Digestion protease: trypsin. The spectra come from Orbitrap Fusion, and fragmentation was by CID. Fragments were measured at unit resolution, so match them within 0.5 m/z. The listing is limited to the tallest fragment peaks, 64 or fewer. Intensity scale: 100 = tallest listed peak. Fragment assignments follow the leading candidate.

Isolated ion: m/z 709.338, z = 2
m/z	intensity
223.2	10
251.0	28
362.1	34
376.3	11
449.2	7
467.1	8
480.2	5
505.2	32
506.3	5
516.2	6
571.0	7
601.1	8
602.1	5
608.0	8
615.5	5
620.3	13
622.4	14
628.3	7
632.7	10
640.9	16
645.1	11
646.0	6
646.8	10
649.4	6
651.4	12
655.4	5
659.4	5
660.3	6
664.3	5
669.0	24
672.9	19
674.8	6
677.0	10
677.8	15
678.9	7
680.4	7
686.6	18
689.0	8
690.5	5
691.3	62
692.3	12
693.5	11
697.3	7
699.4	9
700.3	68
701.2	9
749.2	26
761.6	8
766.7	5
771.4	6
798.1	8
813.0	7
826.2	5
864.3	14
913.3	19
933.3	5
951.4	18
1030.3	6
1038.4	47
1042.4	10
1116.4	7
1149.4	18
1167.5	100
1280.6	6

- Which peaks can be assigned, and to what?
  1167.5 -> y8 | 700.3 -> parent-H2O++ | 1038.4 -> y7 | 362.1 -> b3-H2O | 505.2 -> y2 | 251.0 -> b2 | 749.2 -> y4 | 913.3 -> b8 | 951.4 -> y6 | 1149.4 -> y8-H2O | 640.9 -> y9++ | 864.3 -> y5 | 620.3 -> y3 | 376.3 -> y1 | 223.2 -> a2 | 1042.4 -> b9 | 798.1 -> b7 | 467.1 -> b4 | 449.2 -> b4-H2O | 1280.6 -> y9 | 506.3 -> y2 13C | 933.3 -> y6-H2O

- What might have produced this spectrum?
  * HLESSDEDEK(+229.16), confident

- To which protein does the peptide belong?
  Utrophin (UTRN, P46939), residues 1792 to 1801.

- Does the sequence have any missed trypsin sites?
  No site was missed.

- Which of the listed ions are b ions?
  b2, b4, b7, b8 and b9.

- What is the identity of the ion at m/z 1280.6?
  The identity of the m/z 1280.6 peak is y9: the last 9 residues (LESSDEDEK), charge 1+.